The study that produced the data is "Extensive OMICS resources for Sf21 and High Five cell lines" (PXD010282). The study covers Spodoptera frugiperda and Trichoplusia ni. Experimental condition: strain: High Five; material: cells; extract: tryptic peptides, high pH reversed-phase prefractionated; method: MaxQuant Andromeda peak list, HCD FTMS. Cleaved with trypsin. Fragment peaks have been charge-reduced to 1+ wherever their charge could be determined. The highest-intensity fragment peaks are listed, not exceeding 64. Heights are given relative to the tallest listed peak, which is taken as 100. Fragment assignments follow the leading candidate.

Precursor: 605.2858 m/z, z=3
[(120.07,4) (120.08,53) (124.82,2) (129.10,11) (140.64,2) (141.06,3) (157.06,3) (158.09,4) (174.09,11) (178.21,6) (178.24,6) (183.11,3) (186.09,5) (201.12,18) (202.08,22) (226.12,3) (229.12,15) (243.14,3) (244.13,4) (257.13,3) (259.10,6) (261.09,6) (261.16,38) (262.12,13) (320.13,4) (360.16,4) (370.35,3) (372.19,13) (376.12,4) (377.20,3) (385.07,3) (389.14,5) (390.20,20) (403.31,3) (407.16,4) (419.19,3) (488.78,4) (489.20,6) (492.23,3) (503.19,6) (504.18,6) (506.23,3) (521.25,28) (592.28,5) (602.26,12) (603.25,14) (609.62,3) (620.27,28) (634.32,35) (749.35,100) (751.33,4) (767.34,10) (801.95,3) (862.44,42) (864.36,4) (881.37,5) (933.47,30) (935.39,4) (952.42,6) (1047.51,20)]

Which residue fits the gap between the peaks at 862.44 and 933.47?
The step is 71.03; alanine (A) has residue mass 71.04 and matches it.

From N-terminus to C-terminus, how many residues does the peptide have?
A total of 16 residues.

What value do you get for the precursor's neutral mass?
Computed: 1812.836 Da. Method: (m/z − 1.00728) × 3.

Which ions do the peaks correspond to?
261.16,y2
390.20,y3
521.25,y4
634.32,y5
749.35,y6
862.44,y7
933.47,y8
1047.51,y9
202.08,b2
259.10,b3
620.27,b6
767.34,b7
881.37,b8
952.42,b9
129.10,y1-H2O
243.14,y2-H2O
244.13,y2-NH3
372.19,y3-H2O
389.14,b4-NH3
503.19,b5-H2O
504.18,b5-NH3
602.26,b6-H2O
603.25,b6-NH3
864.36,b8-NH3
935.39,b9-NH3
174.09,a2
158.09,int. NA-CO
186.09,int. NA
201.12,int. LD-CO
229.12,int. LD
261.09,int. ME
262.12,int. FN
320.13,int. GFD
360.16,int. DLM
407.16,int. SGFD
489.20,int. DLME
120.08,imm(F)

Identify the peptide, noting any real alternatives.
NSGFDVFNALDLMENK - very high

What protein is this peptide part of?
Glycylpeptide N-tetradecanoyltransferase (LOC118279516, A0A2H1WVX7, Spodoptera frugiperda), residues 419 to 434.

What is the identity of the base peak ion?
m/z: 749.35 | Ion: y6 | Description: the last 6 residues (DLMENK), charge 1+

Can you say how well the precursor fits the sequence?
Calculation gives m/z 605.2857, hence an error of +0.2 ppm.

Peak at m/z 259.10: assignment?
The identity of the m/z 259.10 peak is b3: the first 3 residues (NSG), charge 1+.